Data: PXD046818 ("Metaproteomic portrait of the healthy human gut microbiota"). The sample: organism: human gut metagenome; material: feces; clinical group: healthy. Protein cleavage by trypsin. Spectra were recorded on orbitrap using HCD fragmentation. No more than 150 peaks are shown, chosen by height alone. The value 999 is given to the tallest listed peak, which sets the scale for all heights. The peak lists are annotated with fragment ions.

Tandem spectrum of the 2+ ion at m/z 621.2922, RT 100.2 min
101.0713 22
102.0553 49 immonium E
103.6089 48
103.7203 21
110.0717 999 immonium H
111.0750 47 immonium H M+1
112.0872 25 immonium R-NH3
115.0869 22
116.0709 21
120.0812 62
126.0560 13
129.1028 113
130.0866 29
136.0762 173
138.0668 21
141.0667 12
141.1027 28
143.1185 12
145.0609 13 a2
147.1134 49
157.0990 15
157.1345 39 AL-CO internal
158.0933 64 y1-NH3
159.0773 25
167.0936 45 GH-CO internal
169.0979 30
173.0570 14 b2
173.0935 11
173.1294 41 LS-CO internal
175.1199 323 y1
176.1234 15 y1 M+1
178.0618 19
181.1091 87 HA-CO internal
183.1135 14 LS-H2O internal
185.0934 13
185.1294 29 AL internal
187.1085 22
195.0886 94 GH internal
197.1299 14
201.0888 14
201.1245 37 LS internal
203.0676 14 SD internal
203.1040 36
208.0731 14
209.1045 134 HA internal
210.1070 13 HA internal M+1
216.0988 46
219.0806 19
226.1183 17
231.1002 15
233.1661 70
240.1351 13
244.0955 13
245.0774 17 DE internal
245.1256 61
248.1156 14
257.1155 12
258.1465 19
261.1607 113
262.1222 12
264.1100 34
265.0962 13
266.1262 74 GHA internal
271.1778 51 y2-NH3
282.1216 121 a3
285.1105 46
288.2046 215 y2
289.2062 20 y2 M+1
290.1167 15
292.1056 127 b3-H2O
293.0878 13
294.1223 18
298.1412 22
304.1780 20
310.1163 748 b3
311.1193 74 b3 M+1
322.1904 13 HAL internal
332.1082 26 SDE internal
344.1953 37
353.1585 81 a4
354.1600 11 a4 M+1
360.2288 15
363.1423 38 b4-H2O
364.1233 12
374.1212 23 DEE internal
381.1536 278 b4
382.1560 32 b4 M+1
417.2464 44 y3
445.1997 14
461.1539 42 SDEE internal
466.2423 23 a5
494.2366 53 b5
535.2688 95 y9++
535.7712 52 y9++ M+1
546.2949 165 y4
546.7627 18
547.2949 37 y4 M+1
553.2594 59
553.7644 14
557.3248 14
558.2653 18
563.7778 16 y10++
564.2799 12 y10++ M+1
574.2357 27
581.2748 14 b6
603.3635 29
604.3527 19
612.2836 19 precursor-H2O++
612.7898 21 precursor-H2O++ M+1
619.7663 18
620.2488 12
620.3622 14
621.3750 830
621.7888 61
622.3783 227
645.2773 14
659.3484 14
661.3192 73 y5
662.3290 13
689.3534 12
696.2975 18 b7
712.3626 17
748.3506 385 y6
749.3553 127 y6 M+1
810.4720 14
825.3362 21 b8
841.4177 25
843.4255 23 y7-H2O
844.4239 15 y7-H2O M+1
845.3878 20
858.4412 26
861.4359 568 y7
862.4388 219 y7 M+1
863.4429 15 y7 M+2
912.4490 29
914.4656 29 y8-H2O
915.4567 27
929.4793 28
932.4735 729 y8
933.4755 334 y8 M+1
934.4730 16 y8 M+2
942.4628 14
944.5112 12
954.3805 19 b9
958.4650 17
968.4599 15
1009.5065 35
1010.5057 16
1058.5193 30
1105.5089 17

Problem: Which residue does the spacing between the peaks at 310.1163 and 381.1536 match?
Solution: A gap of 71.0373 fits alanine (A), residue mass 71.0371.

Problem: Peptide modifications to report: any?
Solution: No reportable modification.

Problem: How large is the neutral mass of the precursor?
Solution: 1240.570 Da. Working: subtract the proton mass 1.00728 from the m/z, then multiply by 2.

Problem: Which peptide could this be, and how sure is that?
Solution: DGHALSDEEIR
How sure: 0.99

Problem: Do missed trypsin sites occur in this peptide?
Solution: The peptide contains none.

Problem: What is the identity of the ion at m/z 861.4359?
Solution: The ion y7 gives the peak at m/z 861.4359; it corresponds to the last 7 residues (LSDEEIR), charge 1+.